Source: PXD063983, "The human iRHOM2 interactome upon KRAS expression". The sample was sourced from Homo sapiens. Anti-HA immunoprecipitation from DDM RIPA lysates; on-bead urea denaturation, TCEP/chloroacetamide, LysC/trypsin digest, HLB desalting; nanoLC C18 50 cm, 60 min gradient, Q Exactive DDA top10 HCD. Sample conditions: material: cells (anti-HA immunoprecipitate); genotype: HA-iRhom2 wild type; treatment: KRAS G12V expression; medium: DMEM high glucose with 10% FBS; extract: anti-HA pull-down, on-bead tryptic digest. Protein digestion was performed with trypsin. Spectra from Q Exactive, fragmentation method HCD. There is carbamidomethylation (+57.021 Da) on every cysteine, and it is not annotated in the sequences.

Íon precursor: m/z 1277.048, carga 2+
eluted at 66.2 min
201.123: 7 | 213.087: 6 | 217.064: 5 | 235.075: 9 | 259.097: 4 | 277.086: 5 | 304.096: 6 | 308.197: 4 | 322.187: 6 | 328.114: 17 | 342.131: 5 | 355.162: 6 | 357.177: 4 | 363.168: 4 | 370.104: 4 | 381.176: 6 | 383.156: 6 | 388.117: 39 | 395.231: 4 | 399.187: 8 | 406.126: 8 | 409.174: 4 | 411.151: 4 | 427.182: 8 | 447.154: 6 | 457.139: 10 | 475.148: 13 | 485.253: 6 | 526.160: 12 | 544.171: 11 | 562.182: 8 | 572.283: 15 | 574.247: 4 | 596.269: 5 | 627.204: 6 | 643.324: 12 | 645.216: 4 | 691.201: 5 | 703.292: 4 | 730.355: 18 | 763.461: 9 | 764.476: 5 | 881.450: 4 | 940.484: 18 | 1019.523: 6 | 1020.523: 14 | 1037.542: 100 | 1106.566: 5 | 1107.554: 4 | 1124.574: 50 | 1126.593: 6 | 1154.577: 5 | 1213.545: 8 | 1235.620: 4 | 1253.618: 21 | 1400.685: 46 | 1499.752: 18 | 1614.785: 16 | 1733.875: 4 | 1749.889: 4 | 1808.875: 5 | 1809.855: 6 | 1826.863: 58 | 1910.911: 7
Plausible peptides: {"EEM(+15.99)SSM(+15.99)PDDVFESPPLSASYFR": "confident"}
Elemental formula: C110H161N25O41S2
Matched intensity: 77%
Backbone bonds with an ion: 14 of 21
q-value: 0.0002
Taxon: Homo sapiens
Measured neutral mass: 2552.081 Da
Residues the ladder does not order: E1-M3, S4-M6, P7-D8, P15-L16, F21-R22
Peak assignments:
201.123: 7 <internal LS> | 213.087: 6 <internal PD> | 217.064: 5 <internal M(+15.99)S-H2O> | 235.075: 9 <internal M(+15.99)S> | 259.097: 4 <unassigned> | 277.086: 5 <internal EM(+15.99)> | 304.096: 6 <unassigned> | 308.197: 4 <internal PPL> | 322.187: 6 <y2> | 328.114: 17 <internal PDD> | 342.131: 5 <b3-CH4SO> | 355.162: 6 <unassigned> | 357.177: 4 <unassigned> | 363.168: 4 <unassigned> | 370.104: 4 <unassigned> | 381.176: 6 <unassigned> | 383.156: 6 <unassigned> | 388.117: 39 <b3-H2O> | 395.231: 4 <internal SPPL> | 399.187: 8 <unassigned> | 406.126: 8 <b3> | 409.174: 4 <internal SASY> | 411.151: 4 <unassigned> | 427.182: 8 <internal PDDV> | 447.154: 6 <internal SM(+15.99)PD> | 457.139: 10 <unassigned> | 475.148: 13 <b4-H2O> | 485.253: 6 <y3> | 526.160: 12 <unassigned> | 544.171: 11 <unassigned> | 562.182: 8 <b5-H2O> | 572.283: 15 <y4> | 574.247: 4 <internal PDDVF> | 596.269: 5 <unassigned> | 627.204: 6 <unassigned> | 643.324: 12 <y5> | 645.216: 4 <unassigned> | 691.201: 5 <unassigned> | 703.292: 4 <internal PDDVFE> | 730.355: 18 <y6> | 763.461: 9 <unassigned> | 764.476: 5 <unassigned> | 881.450: 4 <unassigned> | 940.484: 18 <y8> | 1019.523: 6 <y9-H2O> | 1020.523: 14 <y9-NH3> | 1037.542: 100 <y9> | 1106.566: 5 <y10-H2O> | 1107.554: 4 <y10-NH3> | 1124.574: 50 <y10> | 1126.593: 6 <unassigned> | 1154.577: 5 <unassigned> | 1213.545: 8 <unassigned> | 1235.620: 4 <unassigned> | 1253.618: 21 <y11> | 1400.685: 46 <y12> | 1499.752: 18 <y13> | 1614.785: 16 <y14> | 1733.875: 4 <unassigned> | 1749.889: 4 <unassigned> | 1808.875: 5 <unassigned> | 1809.855: 6 <unassigned> | 1826.863: 58 <y16> | 1910.911: 7 <unassigned>